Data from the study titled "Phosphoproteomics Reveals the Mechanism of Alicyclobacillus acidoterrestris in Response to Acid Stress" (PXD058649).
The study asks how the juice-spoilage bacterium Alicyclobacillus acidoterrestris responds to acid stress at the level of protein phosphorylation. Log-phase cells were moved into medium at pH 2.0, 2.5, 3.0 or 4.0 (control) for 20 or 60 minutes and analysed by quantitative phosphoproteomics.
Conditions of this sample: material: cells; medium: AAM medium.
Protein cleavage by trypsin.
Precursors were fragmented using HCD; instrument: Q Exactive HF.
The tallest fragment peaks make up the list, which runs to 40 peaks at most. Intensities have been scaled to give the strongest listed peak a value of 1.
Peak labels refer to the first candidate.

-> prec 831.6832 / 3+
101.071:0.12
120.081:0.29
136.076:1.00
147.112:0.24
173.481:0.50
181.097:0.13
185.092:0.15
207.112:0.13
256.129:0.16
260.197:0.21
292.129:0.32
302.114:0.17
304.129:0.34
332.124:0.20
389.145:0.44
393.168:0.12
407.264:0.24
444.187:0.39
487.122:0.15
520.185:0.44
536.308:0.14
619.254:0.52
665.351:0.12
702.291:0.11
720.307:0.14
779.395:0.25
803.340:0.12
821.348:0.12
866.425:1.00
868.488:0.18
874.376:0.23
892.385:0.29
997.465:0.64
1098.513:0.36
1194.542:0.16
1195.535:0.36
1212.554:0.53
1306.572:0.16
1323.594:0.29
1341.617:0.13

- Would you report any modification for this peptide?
  Yep: phosphorylation on S2.

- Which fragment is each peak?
  147.11 [y1 +K]; 260.20 [y2 +L]; 407.26 [y3 +F]; 536.31 [y4 +E]; 665.35 [y5 +E]; 779.40 [y6 +N]; 866.43 [y7 +S]; 997.47 [y8 +M]; 1098.51 [y9 +T]; 1212.55 [y10 +N]; 487.12 [b4]; 1194.54 [y10-H2O]; 1195.54 [y10-NH3]; 1323.59 [y11-NH3]; 332.12 [b3-H3PO4]; 389.15 [b4-H3PO4]; 520.19 [b5-H3PO4]; 619.25 [b6-H3PO4]; 720.31 [b7-H3PO4]; 821.35 [b8-H3PO4]; 892.39 [b9-H3PO4]; 292.13 [int. YQ]; 101.07 [immonium Q]; 120.08 [immonium F]; 136.08 [immonium Y]

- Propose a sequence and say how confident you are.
  DS(+79.97)FGMVTTAYQNTMSNEEFLK
Confidence: 99%

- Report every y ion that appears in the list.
  y1, y2, y3, y4, y5, y6, y7, y8, y9 and y10.

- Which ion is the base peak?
  m/z: 136.076 | Ion: immonium Y | Description: the immonium ion of tyrosine

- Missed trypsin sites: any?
  None present.

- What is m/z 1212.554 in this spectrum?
  Peak m/z 1212.554 -> y10: the last 10 residues (NTMSNEEFLK), charge 1+.